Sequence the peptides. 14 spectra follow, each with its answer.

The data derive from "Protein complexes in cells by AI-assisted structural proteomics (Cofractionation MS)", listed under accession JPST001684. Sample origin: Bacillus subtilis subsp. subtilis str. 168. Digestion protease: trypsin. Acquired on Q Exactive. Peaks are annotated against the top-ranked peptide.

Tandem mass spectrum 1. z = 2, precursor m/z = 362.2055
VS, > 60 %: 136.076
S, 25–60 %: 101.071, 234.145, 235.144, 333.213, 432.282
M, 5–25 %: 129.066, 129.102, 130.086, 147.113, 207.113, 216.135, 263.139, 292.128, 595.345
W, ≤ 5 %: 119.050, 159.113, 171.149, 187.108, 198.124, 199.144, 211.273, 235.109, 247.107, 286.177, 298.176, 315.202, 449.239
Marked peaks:
mz,ion
147.113,y1 +K
234.145,y2 +S
333.213,y3 +V
432.282,y4 +V
595.345,y5 +Y
298.176,y5 2+
129.066,b2 +GA
292.128,b3 +Y
129.102,y1-H2O
130.086,y1-NH3
216.135,y2-H2O
315.202,y3-H2O
101.071,a2
159.113,internal VS-CO
171.149,internal VV-CO
187.108,internal VS
199.144,internal VV
207.113,internal AY-CO
235.109,internal AY
235.144,internal YV-CO
263.139,internal YV
286.177,internal VVS
449.239,internal YVVS
136.076,imm(Y)
Proposed sequence: GAYVVSK
Estimated probability: 0.99

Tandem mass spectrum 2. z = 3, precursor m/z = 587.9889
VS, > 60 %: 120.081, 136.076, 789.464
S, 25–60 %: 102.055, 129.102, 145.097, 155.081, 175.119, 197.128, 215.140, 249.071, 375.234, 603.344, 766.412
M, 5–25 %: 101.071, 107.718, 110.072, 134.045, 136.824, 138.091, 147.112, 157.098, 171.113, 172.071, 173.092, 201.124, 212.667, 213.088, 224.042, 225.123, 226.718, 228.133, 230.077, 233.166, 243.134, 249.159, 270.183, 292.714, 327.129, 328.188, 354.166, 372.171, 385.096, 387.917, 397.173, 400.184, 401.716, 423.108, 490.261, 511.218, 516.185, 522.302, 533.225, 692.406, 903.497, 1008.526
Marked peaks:
mz,ion
175.119,y1 +R
522.302,y4 +SLF
692.406,y6 +GL
789.464,y7 +P
903.497,y8 +N
173.092,b2 +TA
155.081,b2-H2O
145.097,a2
101.071,imm(Q)
120.081,imm(F)
Proposed sequence: TASQTASVLNPGLSLFR
Estimated probability: 0.90

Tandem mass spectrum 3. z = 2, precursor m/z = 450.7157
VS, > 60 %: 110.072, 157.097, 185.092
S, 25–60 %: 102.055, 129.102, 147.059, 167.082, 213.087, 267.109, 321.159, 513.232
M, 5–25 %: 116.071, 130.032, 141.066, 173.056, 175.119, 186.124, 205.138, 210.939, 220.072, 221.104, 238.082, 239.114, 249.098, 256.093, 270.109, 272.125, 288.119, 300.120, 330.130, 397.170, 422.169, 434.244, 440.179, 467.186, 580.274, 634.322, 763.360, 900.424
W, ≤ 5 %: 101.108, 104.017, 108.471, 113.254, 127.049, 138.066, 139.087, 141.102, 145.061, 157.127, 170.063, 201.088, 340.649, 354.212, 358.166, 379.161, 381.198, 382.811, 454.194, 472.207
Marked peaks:
mz,ion
321.159,y2 +C[+71.0371]K
434.244,y3 +I
634.322,y5 +AE
763.360,y6 +E
267.109,b2 +HE
467.186,b4 +AE
580.274,b5 +I
129.102,y1-H2O
249.098,b2-H2O
239.114,a2
900.424,precursor
330.130,internal EAE
101.108,imm(K)
102.055,imm(E)
110.072,imm(H)
Proposed sequence: HEAEIC[+71.0371]K
Estimated probability: 0.90

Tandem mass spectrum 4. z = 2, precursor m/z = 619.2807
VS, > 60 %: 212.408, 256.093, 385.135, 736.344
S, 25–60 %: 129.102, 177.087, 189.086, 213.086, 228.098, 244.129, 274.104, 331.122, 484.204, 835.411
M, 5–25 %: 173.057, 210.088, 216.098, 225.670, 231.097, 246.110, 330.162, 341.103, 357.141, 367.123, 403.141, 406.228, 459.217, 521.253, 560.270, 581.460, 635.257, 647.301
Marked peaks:
mz,ion
177.087,y2 +SA
406.228,y4 +KT
521.253,y5 +D
736.344,y7 +SQ
835.411,y8 +V
173.057,b2 +DG
274.104,b3 +T
403.141,b4 +E
256.093,b3-H2O
385.135,b4-H2O
484.204,b5-H2O
246.110,a3
189.086,internal TS
213.086,internal TE-H2O
216.098,internal SQ
231.097,internal TE
244.129,internal DK
330.162,internal TEV
331.122,internal SQD
459.217,internal SQDK
Proposed sequence: DGTEVSQDKTSA
Estimated probability: 0.99

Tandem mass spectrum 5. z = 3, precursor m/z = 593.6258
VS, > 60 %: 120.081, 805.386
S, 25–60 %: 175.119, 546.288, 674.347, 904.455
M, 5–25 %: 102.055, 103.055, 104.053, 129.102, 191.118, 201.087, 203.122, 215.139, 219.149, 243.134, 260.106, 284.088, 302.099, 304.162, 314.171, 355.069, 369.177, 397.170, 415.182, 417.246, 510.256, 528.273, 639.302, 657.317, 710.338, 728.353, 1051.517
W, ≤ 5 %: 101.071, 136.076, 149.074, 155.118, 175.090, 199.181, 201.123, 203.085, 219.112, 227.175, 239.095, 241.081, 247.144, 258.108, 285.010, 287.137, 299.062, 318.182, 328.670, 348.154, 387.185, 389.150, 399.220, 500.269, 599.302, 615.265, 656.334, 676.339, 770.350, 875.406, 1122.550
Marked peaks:
mz,ion
175.119,y1 +R
304.162,y2 +E
417.246,y3 +I
546.288,y4 +E
674.347,y5 +Q
805.386,y6 +M
904.455,y7 +V
1051.517,y8 +F
1122.550,y9 +A
302.099,b3 +EGD
415.182,b4 +I
728.353,b7 +LEA
875.406,b8 +F
287.137,y2-NH3
656.334,y5-H2O
328.670,y5-H2O 2+
284.088,b3-H2O
397.170,b4-H2O
510.256,b5-H2O
639.302,b6-H2O
710.338,b7-H2O
102.055,a1
387.185,a4
191.118,internal AF-CO
199.181,internal IL-CO
201.087,internal EA
215.139,internal LE-CO
219.112,internal AF
219.149,internal FV-CO
227.175,internal IL
243.134,internal LE
247.144,internal FV
258.108,internal QE
260.106,internal MQ
314.171,internal LEA
318.182,internal AFV
348.154,internal EAF
389.150,internal MQE
101.071,imm(Q)
104.053,imm(M)
120.081,imm(F)
Proposed sequence: EGDILEAFVMQEIER
Estimated probability: 0.99

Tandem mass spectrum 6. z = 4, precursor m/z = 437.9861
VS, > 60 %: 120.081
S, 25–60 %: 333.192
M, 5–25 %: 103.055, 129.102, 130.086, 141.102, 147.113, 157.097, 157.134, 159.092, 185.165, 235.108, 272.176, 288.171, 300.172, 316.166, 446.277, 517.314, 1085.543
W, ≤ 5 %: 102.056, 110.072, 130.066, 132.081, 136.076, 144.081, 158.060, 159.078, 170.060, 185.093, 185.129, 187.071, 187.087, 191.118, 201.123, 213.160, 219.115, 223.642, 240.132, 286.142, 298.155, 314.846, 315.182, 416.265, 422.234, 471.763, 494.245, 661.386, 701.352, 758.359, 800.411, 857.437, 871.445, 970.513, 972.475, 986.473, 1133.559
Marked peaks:
mz,ion
147.113,y1 +K
333.192,y2 +W
446.277,y3 +L
223.642,y3 2+
517.314,y4 +A
157.097,b2 +VG
286.142,b3 +E
857.437,b8
970.513,b9 +L
1085.543,b10 +D
130.086,y1-NH3
315.182,y2-H2O
316.166,y2-NH3
129.102,a2
157.134,internal AL-CO
159.078,internal GE-CO
185.129,internal AL
187.071,internal GE
191.118,internal FA-CO
219.115,internal FA
272.176,internal LW-CO
300.172,internal LW
102.056,imm(E)
120.081,imm(F)
159.092,imm(W)
Proposed sequence: VGEKKEDALDFALWK
Estimated probability: 0.99

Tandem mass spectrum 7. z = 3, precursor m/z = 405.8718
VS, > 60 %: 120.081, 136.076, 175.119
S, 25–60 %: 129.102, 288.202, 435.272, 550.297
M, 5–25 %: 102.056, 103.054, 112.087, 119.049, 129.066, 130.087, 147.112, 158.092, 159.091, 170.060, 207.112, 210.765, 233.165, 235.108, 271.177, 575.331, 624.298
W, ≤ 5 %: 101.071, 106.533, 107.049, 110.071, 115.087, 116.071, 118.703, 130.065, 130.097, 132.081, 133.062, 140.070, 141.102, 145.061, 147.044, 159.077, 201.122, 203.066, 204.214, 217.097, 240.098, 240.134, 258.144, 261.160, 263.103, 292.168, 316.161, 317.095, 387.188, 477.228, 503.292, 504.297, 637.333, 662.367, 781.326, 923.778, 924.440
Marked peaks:
mz,ion
175.119,y1 +R
288.202,y2 +I
435.272,y3 +F
550.297,y4 +D
637.333,y5 +S
924.440,y8 +ETG
292.168,b2 +YK
158.092,y1-NH3
271.177,y2-NH3
145.061,internal GS
159.077,internal TG
203.066,internal SD
233.165,internal FI-CO
235.108,internal DF-CO
240.134,internal KE-H2O
258.144,internal KE
261.160,internal FI
263.103,internal DF
102.056,imm(E)
112.087,imm(R-NH3)
120.081,imm(F)
136.076,imm(Y)
Proposed sequence: YKETGSDFIR
Estimated probability: 0.98

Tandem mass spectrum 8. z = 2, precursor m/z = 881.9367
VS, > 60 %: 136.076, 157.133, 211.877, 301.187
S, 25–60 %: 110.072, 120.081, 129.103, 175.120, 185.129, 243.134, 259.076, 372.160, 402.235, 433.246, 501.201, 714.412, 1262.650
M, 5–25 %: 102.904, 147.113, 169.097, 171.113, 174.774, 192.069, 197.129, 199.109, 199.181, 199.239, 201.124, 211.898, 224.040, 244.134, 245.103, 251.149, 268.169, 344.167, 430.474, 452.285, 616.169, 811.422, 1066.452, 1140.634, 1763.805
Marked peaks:
mz,ion
147.113,y1 +K
301.187,y3 +PG
402.235,y4 +T
714.412,y8
259.076,b2 +(pyro)-QM(ox)
372.160,b3 +L
501.201,b4 +E
129.103,y1-H2O
344.167,a3
136.076,imm(Y)
Proposed sequence: (pyro)-QM(ox)LEYGTNIVGGVTPGK
Estimated probability: 0.90

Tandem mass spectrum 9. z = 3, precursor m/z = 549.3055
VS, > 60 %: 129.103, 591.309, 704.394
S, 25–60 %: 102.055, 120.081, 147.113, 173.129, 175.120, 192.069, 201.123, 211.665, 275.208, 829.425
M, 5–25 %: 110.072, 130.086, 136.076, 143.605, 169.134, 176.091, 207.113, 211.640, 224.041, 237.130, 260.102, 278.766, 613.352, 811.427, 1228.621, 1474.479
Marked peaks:
mz,ion
147.113,y1 +K
275.208,y2 +K
591.309,y5 +SND
704.394,y6 +L
613.352,b5
829.425,b7 +ES
129.103,y1-H2O
130.086,y1-NH3
811.427,b7-H2O
102.055,imm(E)
Proposed sequence: KIEELESILSNDKK
Estimated probability: 0.90

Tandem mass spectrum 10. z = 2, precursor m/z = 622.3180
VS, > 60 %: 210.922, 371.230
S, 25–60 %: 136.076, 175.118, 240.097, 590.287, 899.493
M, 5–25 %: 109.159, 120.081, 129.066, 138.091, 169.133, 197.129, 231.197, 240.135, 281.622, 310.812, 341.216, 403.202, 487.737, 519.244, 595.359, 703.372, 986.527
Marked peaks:
mz,ion
175.118,y1 +R
590.287,y6
703.372,y7 +I
899.493,y9 +PV
986.527,y10 +S
240.097,b2-H2O
Proposed sequence: EQSPVIAAASDR
Estimated probability: 0.99

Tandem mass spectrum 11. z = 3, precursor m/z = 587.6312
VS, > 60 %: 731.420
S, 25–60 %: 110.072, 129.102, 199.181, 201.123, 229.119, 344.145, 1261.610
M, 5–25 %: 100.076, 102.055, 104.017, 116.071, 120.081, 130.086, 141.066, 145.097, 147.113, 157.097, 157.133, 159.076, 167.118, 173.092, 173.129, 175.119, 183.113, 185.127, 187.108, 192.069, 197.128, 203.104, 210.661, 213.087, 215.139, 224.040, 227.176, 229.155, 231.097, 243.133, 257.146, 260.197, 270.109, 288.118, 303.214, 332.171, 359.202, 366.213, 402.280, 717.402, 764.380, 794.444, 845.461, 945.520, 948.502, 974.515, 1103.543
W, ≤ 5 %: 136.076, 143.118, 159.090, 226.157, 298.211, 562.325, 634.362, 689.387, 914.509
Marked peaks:
mz,ion
147.113,y1 +K
303.214,y2 +R
402.280,y3 +V
717.402,y5 +EW
359.202,y5 2+
845.461,y6 +Q
974.515,y7 +E
1103.543,y8 +E
1261.610,y10 +SA
157.097,b2 +VG
130.086,y1-NH3
129.102,a2
102.055,imm(E)
159.090,imm(W)
Proposed sequence: VGTELSAEEQEWVRK
Estimated probability: 0.99

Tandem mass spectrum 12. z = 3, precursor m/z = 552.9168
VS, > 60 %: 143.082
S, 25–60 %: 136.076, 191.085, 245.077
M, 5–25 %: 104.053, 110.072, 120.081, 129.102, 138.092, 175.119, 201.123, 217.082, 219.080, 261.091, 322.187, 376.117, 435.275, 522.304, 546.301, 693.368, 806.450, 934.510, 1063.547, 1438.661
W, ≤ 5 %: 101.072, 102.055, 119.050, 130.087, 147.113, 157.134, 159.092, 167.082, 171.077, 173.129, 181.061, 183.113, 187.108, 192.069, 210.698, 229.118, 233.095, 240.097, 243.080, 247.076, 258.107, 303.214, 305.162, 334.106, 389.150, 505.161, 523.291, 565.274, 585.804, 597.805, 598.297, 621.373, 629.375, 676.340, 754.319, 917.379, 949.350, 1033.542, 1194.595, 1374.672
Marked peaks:
mz,ion
147.113,y1 +K
303.214,y2 +R
546.301,y4 +NE
693.368,y5 +F
806.450,y6 +L
934.510,y7 +Q
1063.547,y8 +E
1194.595,y9 +M
597.805,y9 2+
1438.661,y11 +DE
219.080,b2 +SM
334.106,b3 +D
129.102,y1-H2O
130.087,y1-NH3
676.340,y5-NH3
191.085,a2
376.117,internal MDE
389.150,internal MEQ
505.161,internal DEME
101.072,imm(Q)
102.055,imm(E)
104.053,imm(M)
120.081,imm(F)
Proposed sequence: SMDEMEQLFNERK
Estimated probability: 0.99

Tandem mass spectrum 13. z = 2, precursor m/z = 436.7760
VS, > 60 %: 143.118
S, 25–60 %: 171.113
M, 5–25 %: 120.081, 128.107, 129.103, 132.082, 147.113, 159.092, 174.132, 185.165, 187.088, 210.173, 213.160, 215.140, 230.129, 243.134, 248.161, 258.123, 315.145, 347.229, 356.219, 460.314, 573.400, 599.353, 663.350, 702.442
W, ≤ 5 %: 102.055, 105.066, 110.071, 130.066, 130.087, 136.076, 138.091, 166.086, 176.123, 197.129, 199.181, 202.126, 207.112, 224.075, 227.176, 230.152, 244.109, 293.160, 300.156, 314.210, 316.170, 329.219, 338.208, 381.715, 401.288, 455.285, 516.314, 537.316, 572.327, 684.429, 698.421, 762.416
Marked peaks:
mz,ion
147.113,y1 +K
248.161,y2 +T
347.229,y3 +V
460.314,y4 +I
573.400,y5 +I
702.442,y6 +E
171.113,b2 +GL
300.156,b3 +E
129.103,y1-H2O
130.087,y1-NH3
230.152,y2-H2O
329.219,y3-H2O
684.429,y6-H2O
143.118,a2
185.165,internal IV-CO
199.181,internal II-CO
213.160,internal IV
215.140,internal LE-CO
227.176,internal II
243.134,internal LE
314.210,internal IVT
338.208,internal LEI-H2O
356.219,internal LEI
455.285,internal EIIV
102.055,imm(E)
Proposed sequence: GLEIIVTK
Estimated probability: 0.99

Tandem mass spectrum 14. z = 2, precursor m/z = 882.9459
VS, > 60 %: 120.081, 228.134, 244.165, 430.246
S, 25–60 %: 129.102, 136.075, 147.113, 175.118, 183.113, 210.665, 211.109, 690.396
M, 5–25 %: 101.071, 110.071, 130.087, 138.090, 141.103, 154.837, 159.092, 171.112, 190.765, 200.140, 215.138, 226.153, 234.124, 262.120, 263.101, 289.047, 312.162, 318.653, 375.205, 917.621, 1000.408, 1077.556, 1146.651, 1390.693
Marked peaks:
mz,ion
147.113,y1 +K
244.165,y2 +P
430.246,y3 +W
690.396,y5 +FI
1390.693,y11
228.134,b2 +IN
375.205,b3 +F
129.102,y1-H2O
130.087,y1-NH3
226.153,y2-H2O
211.109,b2-NH3
200.140,a2
234.124,internal NF-CO
262.120,internal NF
263.101,internal FD
120.081,imm(F)
159.092,imm(W)
Proposed sequence: INFDEDELVFIWPK
Estimated probability: 0.90